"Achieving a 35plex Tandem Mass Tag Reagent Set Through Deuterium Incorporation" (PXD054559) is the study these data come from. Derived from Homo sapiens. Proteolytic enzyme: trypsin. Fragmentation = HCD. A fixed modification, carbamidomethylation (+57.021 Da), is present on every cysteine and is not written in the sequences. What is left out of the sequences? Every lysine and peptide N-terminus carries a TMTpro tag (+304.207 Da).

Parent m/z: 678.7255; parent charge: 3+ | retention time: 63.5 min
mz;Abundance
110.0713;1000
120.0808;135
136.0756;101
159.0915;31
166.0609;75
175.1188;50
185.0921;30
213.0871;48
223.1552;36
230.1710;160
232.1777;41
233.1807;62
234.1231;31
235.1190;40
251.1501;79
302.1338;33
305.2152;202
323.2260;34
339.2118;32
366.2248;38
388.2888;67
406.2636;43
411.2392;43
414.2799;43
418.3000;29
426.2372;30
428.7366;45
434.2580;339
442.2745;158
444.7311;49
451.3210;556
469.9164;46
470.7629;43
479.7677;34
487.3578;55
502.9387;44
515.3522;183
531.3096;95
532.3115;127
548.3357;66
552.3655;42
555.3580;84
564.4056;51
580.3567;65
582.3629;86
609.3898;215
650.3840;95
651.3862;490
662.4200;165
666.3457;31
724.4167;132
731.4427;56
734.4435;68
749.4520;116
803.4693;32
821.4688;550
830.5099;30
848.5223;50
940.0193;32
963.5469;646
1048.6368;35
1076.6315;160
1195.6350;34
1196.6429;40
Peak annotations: y1 +K = 451.3210, y2 +T = 552.3655, y3 +G = 609.3898, y4 +D = 724.4167, y5 +P = 821.4688, y5++ = 411.2392, y6++ +H = 479.7677, b2 +PI = 515.3522, b3 +F = 662.4200, b4 +S = 749.4520, b5 +V = 848.5223, b6 +D = 963.5469, b7 +I = 1076.6315, y6-H2O++ = 470.7629, b4-H2O = 731.4427, b5-H2O = 830.5099, a2 = 487.3578, a7 = 1048.6368, internal PD-CO = 185.0921, internal PD = 213.0871, internal IH-CO = 223.1552, internal HP = 235.1190, internal IH = 251.1501, internal SVD = 302.1338, imm(H) = 110.0713, imm(F) = 120.0808, whole tag = 305.2152
Interpretation: PIFSVDIHPDGTK
Reliability: secure
Chemical formula: C81[13C]14H150N18[15N]4O26; Backbone bonds with an ion: 11 of 12; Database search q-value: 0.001; Source protein: Protein HIRA (HIRA, P54198); Precursor neutral mass: 2033.155 Da; Stretches of unproven order: P1-I2